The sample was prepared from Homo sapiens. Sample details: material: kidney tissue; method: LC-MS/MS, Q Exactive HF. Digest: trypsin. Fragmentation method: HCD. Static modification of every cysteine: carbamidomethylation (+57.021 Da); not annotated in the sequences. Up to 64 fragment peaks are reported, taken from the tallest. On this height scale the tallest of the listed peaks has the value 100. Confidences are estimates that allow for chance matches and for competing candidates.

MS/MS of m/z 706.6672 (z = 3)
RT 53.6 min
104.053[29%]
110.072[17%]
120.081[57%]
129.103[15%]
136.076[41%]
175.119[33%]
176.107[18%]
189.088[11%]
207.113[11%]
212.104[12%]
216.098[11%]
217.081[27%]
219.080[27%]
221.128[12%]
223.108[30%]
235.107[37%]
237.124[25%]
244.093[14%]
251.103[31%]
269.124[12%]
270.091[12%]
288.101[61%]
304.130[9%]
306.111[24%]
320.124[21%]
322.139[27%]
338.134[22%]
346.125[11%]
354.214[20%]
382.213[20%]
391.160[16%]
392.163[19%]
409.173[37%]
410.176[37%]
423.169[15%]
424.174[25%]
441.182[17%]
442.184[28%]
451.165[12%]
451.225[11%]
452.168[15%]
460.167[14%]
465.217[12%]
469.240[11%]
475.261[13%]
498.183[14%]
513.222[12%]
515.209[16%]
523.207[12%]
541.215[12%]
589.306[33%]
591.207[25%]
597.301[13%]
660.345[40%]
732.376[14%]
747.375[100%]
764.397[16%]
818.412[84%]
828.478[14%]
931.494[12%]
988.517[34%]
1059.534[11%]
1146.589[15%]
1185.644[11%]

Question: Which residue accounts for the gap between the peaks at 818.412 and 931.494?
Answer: The separation is 113.082, consistent with leucine or isoleucine (L/I) at residue mass 113.084.

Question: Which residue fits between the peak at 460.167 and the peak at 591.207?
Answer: Observed 131.040, residue mass 131.040, matched to methionine (M).

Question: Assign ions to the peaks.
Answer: 104.053 immonium M | 175.119 y1 | 189.088 a2 | 212.104 internal PGG | 216.098 internal SAG | 217.081 b2 | 269.124 internal PGGG | 346.125 b3 | 460.167 b4 | 469.240 internal PGGGLS | 475.261 y4 | 589.306 y5 | 591.207 b5 | 660.345 y6 | 747.375 y7 | 764.397 y17²⁺ | 818.412 y8 | 931.494 y9 | 988.517 y10 | 1146.589 y12

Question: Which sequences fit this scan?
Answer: {"SEENMPGGGLSAGLASANSNVR": "99%"}

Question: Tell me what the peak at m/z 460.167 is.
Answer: The peak at m/z 460.167 is assigned to b4, which represents the first 4 residues (SEEN), charge 1+.

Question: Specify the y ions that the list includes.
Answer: y1, y4, y5, y6, y7, y8, y9, y10, y12 and y17.